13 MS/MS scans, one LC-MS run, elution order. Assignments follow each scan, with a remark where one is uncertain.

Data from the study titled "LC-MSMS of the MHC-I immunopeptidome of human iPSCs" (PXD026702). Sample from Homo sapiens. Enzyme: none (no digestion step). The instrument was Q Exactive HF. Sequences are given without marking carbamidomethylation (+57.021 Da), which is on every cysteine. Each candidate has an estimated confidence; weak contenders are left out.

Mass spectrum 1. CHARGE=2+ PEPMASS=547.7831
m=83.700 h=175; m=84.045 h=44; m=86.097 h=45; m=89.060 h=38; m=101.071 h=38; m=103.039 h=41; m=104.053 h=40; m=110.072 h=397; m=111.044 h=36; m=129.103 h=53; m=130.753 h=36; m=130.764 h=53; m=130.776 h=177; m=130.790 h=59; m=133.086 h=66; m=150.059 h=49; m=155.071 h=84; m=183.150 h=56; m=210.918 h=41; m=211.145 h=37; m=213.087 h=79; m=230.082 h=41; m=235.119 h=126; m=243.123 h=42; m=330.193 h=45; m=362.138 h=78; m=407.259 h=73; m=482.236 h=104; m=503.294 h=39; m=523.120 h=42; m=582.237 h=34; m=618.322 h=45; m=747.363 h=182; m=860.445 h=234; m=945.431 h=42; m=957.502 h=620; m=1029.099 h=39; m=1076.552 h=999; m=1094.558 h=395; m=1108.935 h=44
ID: HPLEDRNTI
Confidence in the match: 99%
Theoretical neutral mass: 1093.5516 Da
Backbone bonds with an ion: 6 of 8
Protein's organism: Homo sapiens
Residues whose order the peaks leave open: R6-T8
Peaks accounted for: 84.045 E-H2O immonium, 86.097 L/I immonium, 110.072 H immonium, 235.119 b2, 330.193 b3-H2O, 482.236 b8²⁺, 503.294 y4, 618.322 y5, 747.363 y6, 860.445 y7, 957.502 y8, 1094.558 precursor

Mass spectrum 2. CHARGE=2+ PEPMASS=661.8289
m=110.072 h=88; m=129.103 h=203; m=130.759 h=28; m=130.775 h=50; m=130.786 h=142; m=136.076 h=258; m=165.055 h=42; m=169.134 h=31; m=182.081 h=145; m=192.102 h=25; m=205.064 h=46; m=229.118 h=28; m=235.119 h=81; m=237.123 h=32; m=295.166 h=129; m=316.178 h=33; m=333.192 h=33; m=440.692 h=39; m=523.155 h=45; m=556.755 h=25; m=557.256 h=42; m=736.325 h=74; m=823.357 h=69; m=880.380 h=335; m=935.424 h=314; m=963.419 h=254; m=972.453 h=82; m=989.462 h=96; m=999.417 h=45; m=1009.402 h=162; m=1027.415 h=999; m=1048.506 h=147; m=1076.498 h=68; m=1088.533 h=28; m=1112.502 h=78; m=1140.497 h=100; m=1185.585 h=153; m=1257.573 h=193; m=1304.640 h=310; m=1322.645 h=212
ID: HPVADSSPAGAKW
Confidence in the match: 90%
Theoretical neutral mass: 1321.6415 Da
Backbone bonds with an ion: 4 of 12
Protein's organism: Homo sapiens
Residues whose order the peaks leave open: A4-A11, K12-W13
Peaks accounted for: 110.072 H immonium, 235.119 b2, 316.178 b3-H2O, 333.192 y2, 972.453 b11-H2O, 989.462 y10, 1088.533 y11, 1185.585 y12, 1322.645 precursor
Likely co-fragmented peptide: YTERDASGM(+15.99)LY/2 at m/z 661.29, with 182.081 y1, 295.166 y2, 736.325 b6, 823.357 b7, 880.380 b8, 1027.415 b9, 1140.497 b10

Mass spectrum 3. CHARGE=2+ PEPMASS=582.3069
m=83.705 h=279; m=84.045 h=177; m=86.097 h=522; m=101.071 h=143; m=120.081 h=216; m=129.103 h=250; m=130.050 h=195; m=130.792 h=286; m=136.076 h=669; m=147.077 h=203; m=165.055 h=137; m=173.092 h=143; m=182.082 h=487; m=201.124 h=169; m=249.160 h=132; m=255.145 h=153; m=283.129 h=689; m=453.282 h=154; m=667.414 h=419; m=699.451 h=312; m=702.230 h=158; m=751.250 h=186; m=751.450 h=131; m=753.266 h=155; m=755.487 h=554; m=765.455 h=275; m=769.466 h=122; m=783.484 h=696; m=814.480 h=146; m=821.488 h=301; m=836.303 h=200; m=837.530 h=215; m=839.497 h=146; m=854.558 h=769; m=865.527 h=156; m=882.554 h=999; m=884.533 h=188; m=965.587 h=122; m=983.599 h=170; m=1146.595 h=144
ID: no peptide assigned

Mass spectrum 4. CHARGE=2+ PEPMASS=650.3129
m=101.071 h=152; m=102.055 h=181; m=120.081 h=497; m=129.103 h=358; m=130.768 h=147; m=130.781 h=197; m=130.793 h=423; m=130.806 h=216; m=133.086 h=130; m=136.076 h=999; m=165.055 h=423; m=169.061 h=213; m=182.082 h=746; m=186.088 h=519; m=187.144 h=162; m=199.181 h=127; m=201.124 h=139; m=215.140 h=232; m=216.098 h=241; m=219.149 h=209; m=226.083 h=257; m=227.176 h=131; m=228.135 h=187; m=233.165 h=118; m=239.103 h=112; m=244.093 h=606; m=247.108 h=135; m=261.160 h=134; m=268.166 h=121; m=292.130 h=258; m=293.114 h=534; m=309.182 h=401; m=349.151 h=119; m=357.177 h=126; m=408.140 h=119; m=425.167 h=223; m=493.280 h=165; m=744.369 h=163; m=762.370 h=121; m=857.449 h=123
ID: GQYQATLINEY
Confidence in the match: 95%
Theoretical neutral mass: 1298.6143 Da
Backbone bonds with an ion: 4 of 10
Protein's organism: Homo sapiens
Residues whose order the peaks leave open: G1-Q2, Q4-I8, N9-E10
Peaks accounted for: 101.071 Q immonium, 102.055 E immonium, 136.076 Y immonium, 169.061 b2-NH3, 182.082 y1, 186.088 b2, 293.114 y2-H2O, 349.151 b3, 357.177 INE internal, 408.140 y3-NH3, 425.167 y3, 744.369 b7-H2O, 857.449 b8-H2O

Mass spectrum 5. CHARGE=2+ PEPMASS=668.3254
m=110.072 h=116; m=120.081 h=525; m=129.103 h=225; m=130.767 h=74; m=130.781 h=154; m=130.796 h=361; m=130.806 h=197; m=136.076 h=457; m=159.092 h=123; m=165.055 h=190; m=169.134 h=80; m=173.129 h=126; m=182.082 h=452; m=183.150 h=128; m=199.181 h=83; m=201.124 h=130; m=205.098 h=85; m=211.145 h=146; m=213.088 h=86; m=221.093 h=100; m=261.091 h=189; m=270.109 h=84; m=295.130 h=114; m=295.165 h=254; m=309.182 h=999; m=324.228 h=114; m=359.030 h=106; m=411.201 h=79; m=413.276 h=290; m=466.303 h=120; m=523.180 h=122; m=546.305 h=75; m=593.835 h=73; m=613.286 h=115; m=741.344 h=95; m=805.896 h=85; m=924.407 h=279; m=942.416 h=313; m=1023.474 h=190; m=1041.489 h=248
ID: ATDPDLGAGGSVLY
Confidence in the match: 90%
Theoretical neutral mass: 1334.6354 Da
Backbone bonds with an ion: 5 of 13
Protein's organism: Homo sapiens
Residues whose order the peaks leave open: A1-L6, G7-A8, G9-S11
Peaks accounted for: 136.076 Y immonium, 182.082 y1, 270.109 b3-H2O, 295.165 y2, 613.286 b6, 741.344 b8, 924.407 b11-H2O, 942.416 b11, 1023.474 b12-H2O, 1041.489 b12

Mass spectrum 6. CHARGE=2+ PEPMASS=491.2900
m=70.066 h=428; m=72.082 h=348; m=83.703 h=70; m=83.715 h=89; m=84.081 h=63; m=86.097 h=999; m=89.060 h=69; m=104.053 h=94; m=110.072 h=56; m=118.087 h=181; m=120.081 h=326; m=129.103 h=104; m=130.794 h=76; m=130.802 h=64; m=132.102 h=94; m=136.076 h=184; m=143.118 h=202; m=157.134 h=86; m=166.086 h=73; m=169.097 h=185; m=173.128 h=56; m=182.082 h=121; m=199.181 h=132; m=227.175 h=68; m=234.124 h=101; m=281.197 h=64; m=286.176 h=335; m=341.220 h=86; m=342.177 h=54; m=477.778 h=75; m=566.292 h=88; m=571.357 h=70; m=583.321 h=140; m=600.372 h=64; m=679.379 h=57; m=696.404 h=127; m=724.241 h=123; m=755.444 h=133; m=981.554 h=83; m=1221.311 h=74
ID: LLQNNLPAV
Confidence in the match: 80%
Peaks accounted for: 70.066 P immonium, 72.082 V immonium, 86.097 L/I immonium, 118.087 y1, 169.097 PA internal, 199.181 a2, 227.175 b2, 286.176 y3, 342.177 NNL internal, 566.292 b5-NH3, 583.321 b5, 679.379 b6-NH3, 696.404 b6

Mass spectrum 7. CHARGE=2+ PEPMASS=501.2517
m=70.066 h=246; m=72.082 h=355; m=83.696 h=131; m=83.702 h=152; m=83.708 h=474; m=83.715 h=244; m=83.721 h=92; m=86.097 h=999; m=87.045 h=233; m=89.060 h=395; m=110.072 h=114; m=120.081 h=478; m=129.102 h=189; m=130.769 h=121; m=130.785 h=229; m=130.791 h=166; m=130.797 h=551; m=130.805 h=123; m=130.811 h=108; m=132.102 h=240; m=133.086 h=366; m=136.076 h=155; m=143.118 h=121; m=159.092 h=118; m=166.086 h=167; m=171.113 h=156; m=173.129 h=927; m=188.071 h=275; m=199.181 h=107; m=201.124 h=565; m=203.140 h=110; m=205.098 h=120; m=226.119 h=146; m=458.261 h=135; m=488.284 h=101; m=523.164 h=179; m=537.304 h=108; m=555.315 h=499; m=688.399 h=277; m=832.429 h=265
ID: SLMDPPGTAL
Confidence in the match: 90%
Theoretical neutral mass: 1000.4899 Da
Backbone bonds with an ion: 5 of 9
Protein's organism: Homo sapiens
Residues whose order the peaks leave open: S1-L2, M3-D4, P6-T8
Peaks accounted for: 70.066 P immonium, 86.097 L/I immonium, 132.102 y1, 173.129 a2, 201.124 b2, 203.140 y2, 458.261 y5, 537.304 y6-H2O, 555.315 y6

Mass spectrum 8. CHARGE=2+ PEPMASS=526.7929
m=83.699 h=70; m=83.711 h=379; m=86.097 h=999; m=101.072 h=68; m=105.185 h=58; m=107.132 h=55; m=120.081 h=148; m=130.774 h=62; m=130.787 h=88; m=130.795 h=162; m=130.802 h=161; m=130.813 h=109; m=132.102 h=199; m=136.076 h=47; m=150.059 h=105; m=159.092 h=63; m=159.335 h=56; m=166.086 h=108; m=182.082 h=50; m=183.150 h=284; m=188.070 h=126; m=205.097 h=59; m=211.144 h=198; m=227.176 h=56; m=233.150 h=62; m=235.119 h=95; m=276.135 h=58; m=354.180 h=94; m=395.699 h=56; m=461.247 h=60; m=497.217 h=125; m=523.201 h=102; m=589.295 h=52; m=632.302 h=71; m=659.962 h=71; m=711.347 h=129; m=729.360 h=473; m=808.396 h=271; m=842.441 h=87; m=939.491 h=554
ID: LPLPHFDTI
Confidence in the match: 98%
Theoretical neutral mass: 1051.5702 Da
Backbone bonds with an ion: 6 of 8
Protein's organism: Homo sapiens
Residues whose order the peaks leave open: H5-D7
Peaks accounted for: 86.097 L/I immonium, 120.081 F immonium, 132.102 y1, 183.150 a2, 211.144 b2, 233.150 y2, 235.119 PH internal, 461.247 b8²⁺, 497.217 PHFD internal, 632.302 y5, 711.347 y6-H2O, 729.360 y6, 842.441 y7, 939.491 y8

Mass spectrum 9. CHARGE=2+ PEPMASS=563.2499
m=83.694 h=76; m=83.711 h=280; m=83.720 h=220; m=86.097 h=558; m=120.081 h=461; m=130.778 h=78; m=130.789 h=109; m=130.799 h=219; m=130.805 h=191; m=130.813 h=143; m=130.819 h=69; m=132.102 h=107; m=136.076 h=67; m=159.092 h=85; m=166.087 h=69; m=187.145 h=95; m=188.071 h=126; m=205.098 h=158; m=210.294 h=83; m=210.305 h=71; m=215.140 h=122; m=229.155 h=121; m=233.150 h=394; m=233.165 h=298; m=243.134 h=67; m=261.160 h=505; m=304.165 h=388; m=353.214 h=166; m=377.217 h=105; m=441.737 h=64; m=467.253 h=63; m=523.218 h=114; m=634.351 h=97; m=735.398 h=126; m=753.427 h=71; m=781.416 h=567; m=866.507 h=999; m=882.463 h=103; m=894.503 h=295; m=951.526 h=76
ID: no confident match

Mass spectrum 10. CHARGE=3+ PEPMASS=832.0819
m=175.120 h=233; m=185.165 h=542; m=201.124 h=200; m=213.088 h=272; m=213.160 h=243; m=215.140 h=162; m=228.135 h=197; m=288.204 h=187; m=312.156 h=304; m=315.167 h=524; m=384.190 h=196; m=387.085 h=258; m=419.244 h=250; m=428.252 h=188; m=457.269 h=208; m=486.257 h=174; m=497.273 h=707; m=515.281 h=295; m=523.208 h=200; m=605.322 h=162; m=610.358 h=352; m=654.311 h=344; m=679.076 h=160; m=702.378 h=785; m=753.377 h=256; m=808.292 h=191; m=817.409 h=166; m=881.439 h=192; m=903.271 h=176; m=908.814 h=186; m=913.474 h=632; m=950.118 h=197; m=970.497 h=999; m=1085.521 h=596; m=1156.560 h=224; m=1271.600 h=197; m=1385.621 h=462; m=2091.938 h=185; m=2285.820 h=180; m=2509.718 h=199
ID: LVPDVVNEVQMNADGPNPWMLR
Confidence in the match: 90%
Theoretical neutral mass: 2493.2145 Da
Backbone bonds with an ion: 10 of 21
Protein's organism: Homo sapiens
Residues whose order the peaks leave open: L1-V2, P3-N12, P16-N17
Peaks accounted for: 175.120 y1, 185.165 a2, 213.160 b2, 288.204 y2, 312.156 VPD internal, 419.244 y3, 605.322 y4, 654.311 PDVVNE internal, 702.378 y5, 913.474 y7, 970.497 y8, 1085.521 y9, 1156.560 y10

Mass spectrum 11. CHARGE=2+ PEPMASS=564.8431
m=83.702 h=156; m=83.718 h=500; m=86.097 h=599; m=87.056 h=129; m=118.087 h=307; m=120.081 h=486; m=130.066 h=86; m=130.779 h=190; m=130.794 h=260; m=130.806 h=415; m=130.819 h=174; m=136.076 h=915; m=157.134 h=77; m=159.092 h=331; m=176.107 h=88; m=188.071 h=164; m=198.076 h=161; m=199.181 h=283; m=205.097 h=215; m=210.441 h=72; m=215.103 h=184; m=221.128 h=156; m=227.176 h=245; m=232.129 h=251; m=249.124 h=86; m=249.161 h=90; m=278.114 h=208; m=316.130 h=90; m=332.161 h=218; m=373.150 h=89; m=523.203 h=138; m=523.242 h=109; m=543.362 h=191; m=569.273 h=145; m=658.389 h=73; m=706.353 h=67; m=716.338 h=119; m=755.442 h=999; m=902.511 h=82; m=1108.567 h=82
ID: ILFPDIIARA
Confidence in the match: 90%
Theoretical neutral mass: 1127.6703 Da
Backbone bonds with an ion: 4 of 9
Protein's organism: Homo sapiens
Residues whose order the peaks leave open: I6-A10
Peaks accounted for: 86.097 L/I immonium, 120.081 F immonium, 199.181 a2, 227.176 b2, 543.362 y5, 658.389 y6, 755.442 y7, 902.511 y8

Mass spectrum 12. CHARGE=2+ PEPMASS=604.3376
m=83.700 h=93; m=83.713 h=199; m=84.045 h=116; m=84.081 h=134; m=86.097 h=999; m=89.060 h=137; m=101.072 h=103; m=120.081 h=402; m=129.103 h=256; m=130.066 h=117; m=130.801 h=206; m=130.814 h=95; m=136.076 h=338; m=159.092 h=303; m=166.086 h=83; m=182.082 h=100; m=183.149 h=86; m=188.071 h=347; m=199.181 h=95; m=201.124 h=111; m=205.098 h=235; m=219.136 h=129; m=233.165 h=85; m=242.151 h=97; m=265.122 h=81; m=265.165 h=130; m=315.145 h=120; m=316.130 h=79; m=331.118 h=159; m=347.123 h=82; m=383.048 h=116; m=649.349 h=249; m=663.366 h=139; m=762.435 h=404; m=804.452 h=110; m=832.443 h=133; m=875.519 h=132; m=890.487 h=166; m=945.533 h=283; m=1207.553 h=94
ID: IPMIHAVLQW
Confidence in the match: 90%
Theoretical neutral mass: 1206.6583 Da
Backbone bonds with an ion: 4 of 9
Protein's organism: Homo sapiens
Residues whose order the peaks leave open: I1-A6
Peaks accounted for: 84.045 Q-NH3 immonium, 86.097 L/I immonium, 101.072 Q immonium, 159.092 W immonium, 183.149 a2, 205.098 y1, 315.145 y2-H2O, 316.130 y2-NH3, 649.349 PMIHAV internal, 663.366 b6, 762.435 b7, 875.519 b8

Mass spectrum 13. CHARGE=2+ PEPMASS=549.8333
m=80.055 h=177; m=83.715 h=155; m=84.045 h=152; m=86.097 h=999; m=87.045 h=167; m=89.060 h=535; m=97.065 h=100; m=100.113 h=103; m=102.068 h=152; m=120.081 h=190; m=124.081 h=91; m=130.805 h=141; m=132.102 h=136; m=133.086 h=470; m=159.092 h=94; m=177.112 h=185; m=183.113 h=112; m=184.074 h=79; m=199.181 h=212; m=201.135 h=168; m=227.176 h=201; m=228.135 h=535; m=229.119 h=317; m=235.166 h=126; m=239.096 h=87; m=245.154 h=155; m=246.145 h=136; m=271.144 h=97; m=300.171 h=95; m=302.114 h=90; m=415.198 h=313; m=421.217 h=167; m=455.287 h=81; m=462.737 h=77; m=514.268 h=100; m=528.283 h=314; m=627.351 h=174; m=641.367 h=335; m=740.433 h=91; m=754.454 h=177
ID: not identified